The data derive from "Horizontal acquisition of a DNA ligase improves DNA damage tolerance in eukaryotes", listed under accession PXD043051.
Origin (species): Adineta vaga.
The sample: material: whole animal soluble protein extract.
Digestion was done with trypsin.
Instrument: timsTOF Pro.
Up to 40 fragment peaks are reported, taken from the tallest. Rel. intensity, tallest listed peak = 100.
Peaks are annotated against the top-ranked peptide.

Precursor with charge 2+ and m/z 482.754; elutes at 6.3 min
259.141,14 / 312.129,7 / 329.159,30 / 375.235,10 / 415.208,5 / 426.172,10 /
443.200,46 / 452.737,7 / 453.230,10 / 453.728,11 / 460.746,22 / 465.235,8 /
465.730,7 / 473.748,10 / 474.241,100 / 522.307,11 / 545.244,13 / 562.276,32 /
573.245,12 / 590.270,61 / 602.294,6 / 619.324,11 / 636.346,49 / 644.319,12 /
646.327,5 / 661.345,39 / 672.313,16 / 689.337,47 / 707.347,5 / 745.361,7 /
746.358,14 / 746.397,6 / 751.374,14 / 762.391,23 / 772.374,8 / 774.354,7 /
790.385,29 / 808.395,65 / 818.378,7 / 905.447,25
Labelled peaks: 375.235 is y3; 522.307 is y4; 636.346 is y5; 751.374 is y6; 808.395 is y7; 329.159 is b3; 443.200 is b4; 590.270 is b5; 689.337 is b6; 790.385 is b7; 259.141 is y2-NH3; 619.324 is y5-NH3; 312.129 is b3-NH3; 426.172 is b4-NH3; 573.245 is b5-NH3; 672.313 is b6-NH3; 772.374 is b7-H2O; 415.208 is a4; 562.276 is a5; 661.345 is a6; 762.391 is a7; 473.748 is precursor-H2O²⁺; 474.241 is precursor-NH3²⁺
Plausible peptides: {"RGDNFVTR": 0.99}
Modified residues: none
Chemical formula: C40H65N15O13
Backbone bonds with an ion: 7 of 7
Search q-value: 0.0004
Neutral mass: 963.493 Da
Order not shown by the fragments: none